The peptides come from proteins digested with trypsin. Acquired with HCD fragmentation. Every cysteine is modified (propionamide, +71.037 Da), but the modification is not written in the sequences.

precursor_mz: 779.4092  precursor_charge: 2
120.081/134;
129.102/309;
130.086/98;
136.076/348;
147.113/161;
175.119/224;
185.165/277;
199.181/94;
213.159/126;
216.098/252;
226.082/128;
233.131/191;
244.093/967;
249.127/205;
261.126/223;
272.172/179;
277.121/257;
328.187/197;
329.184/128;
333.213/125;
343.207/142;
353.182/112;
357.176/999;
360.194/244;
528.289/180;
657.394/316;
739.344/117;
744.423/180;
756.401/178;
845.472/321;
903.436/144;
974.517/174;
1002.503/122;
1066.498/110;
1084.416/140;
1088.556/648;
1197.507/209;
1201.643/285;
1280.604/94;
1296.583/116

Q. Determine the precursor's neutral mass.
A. That works out to 1556.804 Da: (m/z − 1.00728) × 2.

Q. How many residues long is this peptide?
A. The peptide is 14 residues long.

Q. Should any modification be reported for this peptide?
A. The answer is no.

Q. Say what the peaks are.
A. y1 at 147.113, y3 at 333.213, y6 at 657.394, y7 at 744.423, y8 at 845.472, y9 at 974.517, y10 at 1088.556, y11 at 1201.643, b2 at 244.093, b3 at 357.176, y1-18 at 129.102, y1-17 at 130.086, b2-18 at 226.082, a2 at 216.098, a3 at 329.184

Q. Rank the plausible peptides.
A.
1) NELINETSPNLSVK | 99%

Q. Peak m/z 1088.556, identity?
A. That's y10 at m/z 1088.556, in other words the last 10 residues (NETSPNLSVK), charge 1+.

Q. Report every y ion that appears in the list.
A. y1, y3, y6, y7, y8, y9, y10 and y11.

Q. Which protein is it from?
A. DNA-directed RNA polymerase subunit beta'' (rpoC2, A0A891ZMI3, Phaeocystis globosa), residues 232 to 245.

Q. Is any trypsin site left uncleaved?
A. It has none.